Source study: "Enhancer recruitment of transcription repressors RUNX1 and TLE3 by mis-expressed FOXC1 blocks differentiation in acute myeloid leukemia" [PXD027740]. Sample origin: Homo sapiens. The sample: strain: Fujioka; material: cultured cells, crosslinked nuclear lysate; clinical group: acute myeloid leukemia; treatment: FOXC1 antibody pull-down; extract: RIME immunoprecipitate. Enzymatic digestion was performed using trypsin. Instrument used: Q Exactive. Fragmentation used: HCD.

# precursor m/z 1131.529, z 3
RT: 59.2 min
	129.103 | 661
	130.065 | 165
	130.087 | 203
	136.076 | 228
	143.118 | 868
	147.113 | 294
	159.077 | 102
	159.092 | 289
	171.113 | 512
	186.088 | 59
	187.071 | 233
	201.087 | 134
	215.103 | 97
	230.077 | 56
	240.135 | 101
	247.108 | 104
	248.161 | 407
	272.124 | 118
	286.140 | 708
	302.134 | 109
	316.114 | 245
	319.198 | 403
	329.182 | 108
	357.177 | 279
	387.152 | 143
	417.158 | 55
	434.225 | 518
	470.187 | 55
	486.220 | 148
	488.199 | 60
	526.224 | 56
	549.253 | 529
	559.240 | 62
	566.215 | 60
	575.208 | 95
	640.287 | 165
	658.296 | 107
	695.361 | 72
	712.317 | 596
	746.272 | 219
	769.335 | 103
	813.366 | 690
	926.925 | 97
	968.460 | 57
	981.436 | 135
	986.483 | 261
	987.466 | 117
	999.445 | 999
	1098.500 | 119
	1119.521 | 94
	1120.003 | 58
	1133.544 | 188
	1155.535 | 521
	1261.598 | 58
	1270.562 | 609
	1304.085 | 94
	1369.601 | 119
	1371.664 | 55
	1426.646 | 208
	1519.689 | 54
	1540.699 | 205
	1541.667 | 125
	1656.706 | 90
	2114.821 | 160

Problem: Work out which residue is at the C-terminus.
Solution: Lysine, symbol K.

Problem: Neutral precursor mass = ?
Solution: The neutral mass is 3391.565 Da, from (m/z − 1.00728) × 3.

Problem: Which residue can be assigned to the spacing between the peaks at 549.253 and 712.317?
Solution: The spacing of 163.064 matches tyrosine (Y), whose residue mass is 163.063.

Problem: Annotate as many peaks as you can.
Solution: y1-H2O at 129.103 | y1-NH3 at 130.087 | imm Y at 136.076 | a2 at 143.118 | y1 at 147.113 | int DA-CO at 159.077 | imm W at 159.092 | b2 at 171.113 | int AN at 186.088 | int DA at 187.071 | int AE at 201.087 | int VD at 215.103 | int ND at 230.077 | y2 at 248.161 | int GVD at 272.124 | b3 at 286.140 | int AET at 302.134 | int DAE at 316.114 | y3 at 319.198 | a4 at 329.182 | b4 at 357.177 | y4 at 434.225 | b5 at 486.220 | y5 at 549.253 | b7-H2O at 640.287 | b7 at 658.296 | b13(2+) at 695.361 | y6 at 712.317 | b8-H2O at 769.335 | y7 at 813.366 | b10-H2O at 968.460 | y8-H2O at 981.436 | b10 at 986.483 | y8 at 999.445 | y9 at 1098.500 | b21(2+) at 1119.521 | b11 at 1133.544 | y10 at 1155.535 | y11 at 1270.562 | y13 at 1426.646 | y14 at 1540.699

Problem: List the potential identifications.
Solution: AVDAETAEKAFKQYANDNGVDGVWTYDDATK
Reliability: very high

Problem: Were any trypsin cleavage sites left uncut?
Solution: The count is 2, after K9 and K12.

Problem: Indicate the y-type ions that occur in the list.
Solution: y1, y2, y3, y4, y5, y6, y7, y8, y9, y10, y11, y13 and y14.

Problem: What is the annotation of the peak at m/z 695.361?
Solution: m/z 695.361 is assigned as b13(2+), that is, the first 13 residues (AVDAETAEKAFKQ), charge 2+.

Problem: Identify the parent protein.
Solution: Immunoglobulin G-binding protein G (spg, P06654, Streptococcus sp.), residues 316 to 346.